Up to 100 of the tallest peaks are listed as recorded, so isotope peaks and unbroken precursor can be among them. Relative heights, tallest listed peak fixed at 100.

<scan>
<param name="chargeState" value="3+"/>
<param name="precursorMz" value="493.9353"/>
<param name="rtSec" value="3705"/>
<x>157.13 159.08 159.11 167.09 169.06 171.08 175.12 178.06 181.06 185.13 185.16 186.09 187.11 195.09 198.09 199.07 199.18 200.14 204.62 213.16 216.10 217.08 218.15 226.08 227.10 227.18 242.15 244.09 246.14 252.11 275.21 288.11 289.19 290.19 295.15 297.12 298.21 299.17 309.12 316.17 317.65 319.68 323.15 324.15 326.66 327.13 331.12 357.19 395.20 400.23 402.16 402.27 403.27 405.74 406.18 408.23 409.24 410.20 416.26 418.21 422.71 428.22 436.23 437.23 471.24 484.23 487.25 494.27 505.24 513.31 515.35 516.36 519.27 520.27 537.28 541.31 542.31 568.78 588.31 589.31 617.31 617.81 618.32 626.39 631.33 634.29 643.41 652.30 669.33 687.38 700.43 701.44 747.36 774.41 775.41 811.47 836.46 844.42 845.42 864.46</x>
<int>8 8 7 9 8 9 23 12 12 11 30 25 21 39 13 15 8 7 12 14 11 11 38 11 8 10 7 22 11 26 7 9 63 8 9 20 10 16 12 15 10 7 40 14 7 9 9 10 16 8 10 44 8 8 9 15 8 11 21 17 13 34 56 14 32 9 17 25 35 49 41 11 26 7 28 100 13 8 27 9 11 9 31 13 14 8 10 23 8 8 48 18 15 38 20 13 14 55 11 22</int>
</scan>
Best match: GHGALTDQGQLLAAK 99%
PTMs: none; Error: -0.0 ppm; Explained intensity: 37%; Source protein: Transketolase (tkt, Q5LSA3); Residues: 264-278; Residues the ladder does not order: G1-H2, A14-K15
Fragment annotation:
- 167.09: a2
- 195.09: b2
- 200.14: y2-H2O
- 218.15: y2
- 242.15: GAL internal
- 252.11: b3
- 289.19: y3
- 290.19: y3 M+1
- 295.15: a4
- 298.21: LLA internal
- 299.17: GQL internal
- 317.65: b7-H2O^2
- 323.15: b4
- 326.66: b7^2
- 402.27: y4
- 403.27: y4 M+1
- 408.23: a5
- 436.23: b5
- 437.23: b5 M+1
- 515.35: y5
- 516.36: y5 M+1
- 519.27: b6-H2O
- 520.27: b6-H2O M+1
- 537.28: b6
- 626.39: y6-NH3
- 634.29: b7-H2O
- 643.41: y6
- 652.30: b7
- 700.43: y7
- 701.44: y7 M+1
- 811.47: y8-NH3
Another precursor seems to contribute: VLSVGDGIAR (2+), giving y1 175.12, b2 213.16, y4 416.26, y6 588.31, y7 687.38, y8 774.41

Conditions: Species in the dataset: Alteromonas macleodii and Ruegeria pomeroyi DSS-3. Recorded for this sample: strain: DSS-3; material: cells; medium: acetate. Proteins were cut into peptides with trypsin. For these measurements the instrument was Orbitrap Fusion.